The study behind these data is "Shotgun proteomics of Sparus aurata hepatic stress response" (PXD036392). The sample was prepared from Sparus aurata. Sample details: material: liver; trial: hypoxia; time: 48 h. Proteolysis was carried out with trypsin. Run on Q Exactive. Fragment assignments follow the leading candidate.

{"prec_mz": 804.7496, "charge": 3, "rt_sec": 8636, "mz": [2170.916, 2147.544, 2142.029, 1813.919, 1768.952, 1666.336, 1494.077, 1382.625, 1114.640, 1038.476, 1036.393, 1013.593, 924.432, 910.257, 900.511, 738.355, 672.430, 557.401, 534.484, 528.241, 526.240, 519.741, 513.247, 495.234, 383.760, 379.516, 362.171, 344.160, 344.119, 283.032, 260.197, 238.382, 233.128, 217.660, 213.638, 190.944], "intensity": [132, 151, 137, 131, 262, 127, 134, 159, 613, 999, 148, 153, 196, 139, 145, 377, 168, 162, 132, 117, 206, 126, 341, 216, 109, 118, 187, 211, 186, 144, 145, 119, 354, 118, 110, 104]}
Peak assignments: y2 260.197; y5 557.401; y6 672.430; y8 900.511; y9 1013.593; y10 1114.640; b4 513.247; b6 738.355; b7 924.432; b8 1038.476; b8++ 519.741; b4-H2O 495.234; b11-NH3 1382.625; int NND 344.119; int PYT-H2O 344.160; int PYT 362.171; int PQWN 526.240
Peptide call: [Formyl]-VFTHPQWNPYTINNDIALIK
Estimated probability: 85%
Other candidates: none of these (prob. 15%)
Theoretical neutral mass: 2411.2274 Da; Mass error: -0.2 ppm; Cleavages seen: 10 of 19; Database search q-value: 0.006; Observed mass: 2411.227 Da; Residues the ladder does not order: V1-H4, P5-Q6, P9-Y10, I16-L18, I19-K20